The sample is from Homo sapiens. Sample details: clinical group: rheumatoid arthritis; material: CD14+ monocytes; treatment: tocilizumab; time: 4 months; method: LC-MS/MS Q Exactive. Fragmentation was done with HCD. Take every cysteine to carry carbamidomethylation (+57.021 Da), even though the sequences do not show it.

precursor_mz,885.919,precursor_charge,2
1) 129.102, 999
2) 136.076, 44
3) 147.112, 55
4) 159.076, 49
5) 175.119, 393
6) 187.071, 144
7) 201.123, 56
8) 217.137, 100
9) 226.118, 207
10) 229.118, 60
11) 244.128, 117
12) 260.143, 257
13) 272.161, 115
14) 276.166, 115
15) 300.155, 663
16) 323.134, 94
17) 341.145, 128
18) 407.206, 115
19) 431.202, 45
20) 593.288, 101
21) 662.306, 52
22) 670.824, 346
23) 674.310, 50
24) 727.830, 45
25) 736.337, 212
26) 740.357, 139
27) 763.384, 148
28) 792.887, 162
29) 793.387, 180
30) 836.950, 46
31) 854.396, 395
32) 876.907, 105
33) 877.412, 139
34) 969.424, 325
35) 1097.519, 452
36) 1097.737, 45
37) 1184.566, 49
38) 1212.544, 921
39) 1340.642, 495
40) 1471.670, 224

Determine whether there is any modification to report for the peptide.
No modifications to list.

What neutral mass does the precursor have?
Using (m/z − 1.00728) × 2, the mass is 1769.823 Da.

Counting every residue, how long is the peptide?
It contains 14 residues.

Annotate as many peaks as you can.
175.12 y1 +R | 276.17 y2 +T | 407.21 y3 +M | 593.29 y4 +W | 740.36 y5 +F | 854.40 y6 +N | 969.42 y7 +D | 1097.52 y8 +K | 1212.54 y9 +D | 1340.64 y10 +K | 670.82 y10^2+ | 1471.67 y11 +M | 736.34 y11^2+ | 792.89 y12^2+ +I | 187.07 b2 +AD | 300.16 b3 +I | 674.31 b6 +MKD | 662.31 y10-17^2+ | 727.83 y11-17^2+ | 159.08 a2 | 272.16 a3 | 876.91 p-18^2+ | 877.41 p-17^2+ | 201.12 int DI-28 | 229.12 int DI | 244.13 int KD | 260.14 int MK | 793.39 y12^2+ isotope

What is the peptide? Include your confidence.
ADIMKDKDNFWMTR
Est. probability: 99%

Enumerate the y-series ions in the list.
y1, y2, y3, y4, y5, y6, y7, y8, y9, y10, y11 and y12.

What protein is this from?
Actin-related protein 2 (ACTR2, P61160), residues 362 to 375.

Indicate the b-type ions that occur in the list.
b2, b3 and b6.